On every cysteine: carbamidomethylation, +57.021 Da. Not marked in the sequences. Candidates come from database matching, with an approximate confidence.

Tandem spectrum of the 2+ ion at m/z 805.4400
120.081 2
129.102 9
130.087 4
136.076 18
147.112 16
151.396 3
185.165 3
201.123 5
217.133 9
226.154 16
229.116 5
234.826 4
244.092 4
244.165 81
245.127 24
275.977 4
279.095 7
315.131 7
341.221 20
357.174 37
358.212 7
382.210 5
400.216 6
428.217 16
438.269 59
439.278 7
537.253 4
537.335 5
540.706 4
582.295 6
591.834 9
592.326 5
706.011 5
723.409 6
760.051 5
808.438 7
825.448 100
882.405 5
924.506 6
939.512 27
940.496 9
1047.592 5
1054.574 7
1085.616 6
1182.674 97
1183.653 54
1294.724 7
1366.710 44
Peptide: LDQAPFIPNVRDPK
Reliability: very strong, 99%
Modified residues: none | Formula: C73H116N20O21 | Explained intensity: 65% | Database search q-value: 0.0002 | Protein's organism: Saccharomyces cerevisiae | Order not shown by the fragments: L1-D2, F6-I7, P8-D12
Assignments: {"y1 +K": 147.112, "y2 +P": 244.165, "y7": 825.448, "y9 +FI": 1085.616, "y10 +P": 1182.674, "y10++": 591.834, "b2 +LD": 229.116, "b3 +Q": 357.174, "b4 +A": 428.217, "b12": 1366.710, "y1-H2O": 129.102, "y1-NH3": 130.087, "y2-H2O": 226.154, "y7-NH3": 808.438, "a2": 201.123, "a4": 400.216, "int PF-CO": 217.133, "int DQ": 244.092, "int PF": 245.127, "int DQA": 315.131, "int PFI": 358.212, "int PNVRD": 582.295, "imm(F)": 120.081}

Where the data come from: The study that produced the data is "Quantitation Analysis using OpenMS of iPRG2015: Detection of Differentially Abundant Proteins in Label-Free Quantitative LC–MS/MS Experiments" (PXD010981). The material is from Saccharomyces cerevisiae. Benchmark study testing how statistical analysis affects the detection of differentially abundant proteins in label-free LC-MS/MS. Four samples with a constant yeast tryptic digest background were spiked with six proteins at different known amounts, and each sample was analysed in three acquisitions. This project holds the OpenMS analysis exported to mzTab. Sample details: strain: S288c (ATCC 204508); material: tryptic digest of whole cells with spiked-in protein digests; spike-in mixture: sample 1. The digest was prepared with trypsin. Run on Q Exactive, fragmented with HCD.